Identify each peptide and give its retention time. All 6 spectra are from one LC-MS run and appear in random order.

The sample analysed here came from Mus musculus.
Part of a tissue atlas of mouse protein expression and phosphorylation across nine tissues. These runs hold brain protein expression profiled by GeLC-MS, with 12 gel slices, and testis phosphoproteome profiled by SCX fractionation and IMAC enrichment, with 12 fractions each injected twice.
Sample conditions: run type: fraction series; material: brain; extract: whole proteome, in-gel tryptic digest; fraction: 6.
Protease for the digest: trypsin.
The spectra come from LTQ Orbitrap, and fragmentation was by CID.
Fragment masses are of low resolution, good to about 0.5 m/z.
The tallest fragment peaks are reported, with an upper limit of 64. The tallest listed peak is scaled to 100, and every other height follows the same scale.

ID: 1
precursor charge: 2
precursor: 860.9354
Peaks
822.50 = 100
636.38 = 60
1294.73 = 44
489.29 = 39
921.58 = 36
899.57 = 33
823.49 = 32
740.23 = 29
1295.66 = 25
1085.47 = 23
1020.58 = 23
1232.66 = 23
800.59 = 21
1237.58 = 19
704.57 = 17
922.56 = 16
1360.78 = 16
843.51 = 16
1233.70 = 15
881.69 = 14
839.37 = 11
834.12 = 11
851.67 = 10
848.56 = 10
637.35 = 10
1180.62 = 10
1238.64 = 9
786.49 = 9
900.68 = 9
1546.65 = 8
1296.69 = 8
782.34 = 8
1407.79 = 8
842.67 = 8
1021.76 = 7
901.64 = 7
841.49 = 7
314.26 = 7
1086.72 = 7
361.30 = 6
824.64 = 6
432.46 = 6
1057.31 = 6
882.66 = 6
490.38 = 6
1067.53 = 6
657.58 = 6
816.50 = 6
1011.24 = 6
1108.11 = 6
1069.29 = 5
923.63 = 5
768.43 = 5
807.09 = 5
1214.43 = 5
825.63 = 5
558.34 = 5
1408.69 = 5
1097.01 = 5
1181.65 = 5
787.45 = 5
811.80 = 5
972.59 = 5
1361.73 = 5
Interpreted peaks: 361.30: y2, 432.46: y3, 489.29: y4, 636.38: y5, 822.50: y6, 921.58: y7, 1020.58: y8, 1180.62: y9, 1237.58: y10, 1294.73: y11, 1407.79: y12, 704.57: y12++, 740.23: y13++, 314.26: b3, 800.59: b8, 899.57: b9, 1085.47: b10, 1232.66: b11, 1360.78: b13, 1067.53: b10-H2O, 490.38: y4 iso1, 637.35: y5 iso1, 823.49: y6 iso1, 900.68: b9 iso1, 922.56: y7 iso1, 1021.76: y8 iso1, 1181.65: y9 iso1, 1233.70: b11 iso1, 1238.64: y10 iso1, 1295.66: y11 iso1, 1361.73: b13 iso1, 1408.69: y12 iso1
Proposed peptides:
#1 IEALGGC(cam)VVWFGAWR 99%
RT (min): 78.7

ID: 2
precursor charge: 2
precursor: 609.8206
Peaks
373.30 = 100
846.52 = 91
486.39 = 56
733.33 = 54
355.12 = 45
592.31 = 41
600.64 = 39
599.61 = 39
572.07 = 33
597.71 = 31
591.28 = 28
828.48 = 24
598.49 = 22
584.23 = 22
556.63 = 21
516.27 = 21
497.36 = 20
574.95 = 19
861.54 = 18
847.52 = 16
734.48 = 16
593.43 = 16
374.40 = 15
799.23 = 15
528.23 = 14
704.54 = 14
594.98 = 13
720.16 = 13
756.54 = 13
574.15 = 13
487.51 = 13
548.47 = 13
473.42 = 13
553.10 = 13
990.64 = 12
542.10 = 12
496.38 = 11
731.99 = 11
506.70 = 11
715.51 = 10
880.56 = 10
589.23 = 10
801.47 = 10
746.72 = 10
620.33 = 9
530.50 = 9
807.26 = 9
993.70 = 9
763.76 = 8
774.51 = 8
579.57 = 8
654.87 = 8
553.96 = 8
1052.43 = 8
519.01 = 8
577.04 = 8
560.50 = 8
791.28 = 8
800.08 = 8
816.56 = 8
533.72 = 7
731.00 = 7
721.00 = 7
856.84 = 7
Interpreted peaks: 373.30: y3, 486.39: y4, 599.61: y5, 861.54: y7, 990.64: y8, 620.33: b5, 733.33: b6, 846.52: b7, 828.48: b7-H2O, 600.64: prec-H2O++, 374.40: y3 iso1, 487.51: y4 iso1, 734.48: b6 iso1, 847.52: b7 iso1
Proposed peptides:
#1 DIEDFLLPTR 99%
RT (min): 68.3

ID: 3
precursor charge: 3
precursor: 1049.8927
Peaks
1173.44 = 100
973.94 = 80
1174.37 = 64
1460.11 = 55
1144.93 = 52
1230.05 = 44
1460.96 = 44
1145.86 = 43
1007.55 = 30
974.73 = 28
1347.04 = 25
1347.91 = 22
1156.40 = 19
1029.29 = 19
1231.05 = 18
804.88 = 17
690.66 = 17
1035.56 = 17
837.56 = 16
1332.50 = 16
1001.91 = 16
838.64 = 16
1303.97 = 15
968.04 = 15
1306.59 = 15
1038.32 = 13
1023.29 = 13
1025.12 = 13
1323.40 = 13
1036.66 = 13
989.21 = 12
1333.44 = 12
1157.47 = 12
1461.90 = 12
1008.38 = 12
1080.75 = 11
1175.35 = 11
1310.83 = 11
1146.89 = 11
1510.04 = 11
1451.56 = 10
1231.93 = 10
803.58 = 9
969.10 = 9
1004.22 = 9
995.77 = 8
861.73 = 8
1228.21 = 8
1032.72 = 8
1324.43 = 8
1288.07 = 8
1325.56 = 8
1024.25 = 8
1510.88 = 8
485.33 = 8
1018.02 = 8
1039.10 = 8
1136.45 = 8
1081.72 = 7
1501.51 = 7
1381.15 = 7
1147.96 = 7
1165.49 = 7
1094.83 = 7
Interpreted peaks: 485.33: y5, 837.56: y9, 1080.75: y11, 804.88: y16++, 968.04: y19++, 1144.93: y23++, 1173.44: y24++, 1230.05: y25++, 1347.04: y27++, 1460.11: y29++, 973.94: y29+++, 1007.55: y30+++, 1156.40: b22++, 1332.50: b26++, 1381.15: b27++, 1323.40: b26-H2O++, 803.58: b7 or b23+++, 1081.72: y11 iso1
Proposed peptides:
#1 KTPESFLGPNAALVDLDSLVSRPGPTPPGSK 99%
RT (min): 74.5

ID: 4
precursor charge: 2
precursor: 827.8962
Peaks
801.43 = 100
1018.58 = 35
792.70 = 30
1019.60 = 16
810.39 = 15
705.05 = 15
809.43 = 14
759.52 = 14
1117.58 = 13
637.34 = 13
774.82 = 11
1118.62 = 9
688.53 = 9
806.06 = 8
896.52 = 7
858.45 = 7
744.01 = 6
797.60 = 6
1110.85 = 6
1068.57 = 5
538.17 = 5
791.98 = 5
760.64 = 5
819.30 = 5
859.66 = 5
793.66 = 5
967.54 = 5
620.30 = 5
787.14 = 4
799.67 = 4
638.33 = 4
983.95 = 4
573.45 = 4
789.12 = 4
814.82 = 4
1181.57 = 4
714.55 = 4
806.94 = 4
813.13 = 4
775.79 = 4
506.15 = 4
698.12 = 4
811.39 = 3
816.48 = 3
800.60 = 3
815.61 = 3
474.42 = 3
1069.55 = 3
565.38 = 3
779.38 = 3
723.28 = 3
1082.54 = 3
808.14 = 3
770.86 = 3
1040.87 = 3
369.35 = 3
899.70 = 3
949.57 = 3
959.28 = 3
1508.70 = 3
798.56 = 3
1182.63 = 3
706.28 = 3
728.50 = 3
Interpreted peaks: 474.42: y4, 573.45: y5, 688.53: y6, 759.52: y7, 858.45: y8, 1018.58: y9, 1117.58: y10, 705.05: y12++, 538.17: b4, 637.34: b5, 896.52: b7, 967.54: b8, 1082.54: b9, 1181.57: b10, 1508.70: b13, 620.30: b5-NH3, 779.38: b6-H2O, 949.57: b8-H2O, 638.33: b5 iso1, 760.64: y7 iso1, 1019.60: y9 iso1, 1118.62: y10 iso1, 1182.63: b10 iso1
Proposed peptides:
#1 MDYQVC(cam)VADVDVLK 99%
RT (min): 62.1

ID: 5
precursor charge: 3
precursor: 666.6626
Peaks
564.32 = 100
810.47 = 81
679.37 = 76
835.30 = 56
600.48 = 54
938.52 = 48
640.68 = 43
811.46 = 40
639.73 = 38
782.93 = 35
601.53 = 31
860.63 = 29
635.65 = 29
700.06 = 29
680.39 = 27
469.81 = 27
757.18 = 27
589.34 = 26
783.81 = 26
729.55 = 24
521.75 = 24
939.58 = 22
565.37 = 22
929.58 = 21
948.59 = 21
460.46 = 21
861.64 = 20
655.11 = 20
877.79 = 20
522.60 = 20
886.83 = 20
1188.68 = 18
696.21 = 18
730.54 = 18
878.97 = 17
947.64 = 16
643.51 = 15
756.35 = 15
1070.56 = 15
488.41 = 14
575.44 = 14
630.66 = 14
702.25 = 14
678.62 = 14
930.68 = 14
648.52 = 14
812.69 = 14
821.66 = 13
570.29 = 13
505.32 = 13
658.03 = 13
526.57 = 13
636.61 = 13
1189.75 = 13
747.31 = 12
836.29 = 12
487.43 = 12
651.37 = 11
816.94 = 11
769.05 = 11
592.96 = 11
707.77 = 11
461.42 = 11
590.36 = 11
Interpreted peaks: 564.32: y4, 679.37: y5, 810.47: y6, 938.52: y7, 526.57: y8++, 635.65: y10++, 700.06: y11++, 756.35: y12++, 487.43: b4, 600.48: b5, 729.55: b6, 860.63: b7, 947.64: b8, 1188.68: b10, 929.58: b8-H2O, 565.37: y4 iso1, 680.39: y5 iso1, 811.46: y6 iso1, 861.64: b7 iso1, 930.68: b8-H2O iso1, 939.58: y7 iso1, 1189.75: b10 iso1
Proposed peptides:
#1 LLM(ox)LIEMSLQMDPEYR 99%
RT (min): 80.6

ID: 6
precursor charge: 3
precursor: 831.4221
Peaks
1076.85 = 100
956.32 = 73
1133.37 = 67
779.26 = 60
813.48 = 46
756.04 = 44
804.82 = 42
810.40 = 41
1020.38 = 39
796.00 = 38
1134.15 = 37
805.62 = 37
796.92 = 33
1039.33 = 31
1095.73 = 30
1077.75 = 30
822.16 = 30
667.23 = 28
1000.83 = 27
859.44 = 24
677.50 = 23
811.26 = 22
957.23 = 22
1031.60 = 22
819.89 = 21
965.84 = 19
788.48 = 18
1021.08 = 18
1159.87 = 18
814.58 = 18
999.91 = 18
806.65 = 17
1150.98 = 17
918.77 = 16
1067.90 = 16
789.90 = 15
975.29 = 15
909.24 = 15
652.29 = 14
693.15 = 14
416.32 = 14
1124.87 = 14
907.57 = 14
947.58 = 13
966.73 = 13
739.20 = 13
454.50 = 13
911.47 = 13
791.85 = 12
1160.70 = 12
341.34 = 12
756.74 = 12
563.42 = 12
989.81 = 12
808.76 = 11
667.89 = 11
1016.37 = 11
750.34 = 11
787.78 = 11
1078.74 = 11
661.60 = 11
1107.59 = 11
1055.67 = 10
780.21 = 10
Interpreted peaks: 416.32: y3, 563.42: y4, 677.50: y5, 693.15: y11++, 750.34: y12++, 907.57: y16++, 956.32: y17++, 1020.38: y18++, 1076.85: y19++, 1133.37: y20++, 756.04: y20+++, 341.34: b3, 454.50: b4, 1039.33: b19++, 1095.73: b20++, 1159.87: b21++
Proposed peptides:
#1 NLILKPGGSLDGM(ox)DM(ox)LQNFLQR 99%
RT (min): 65.3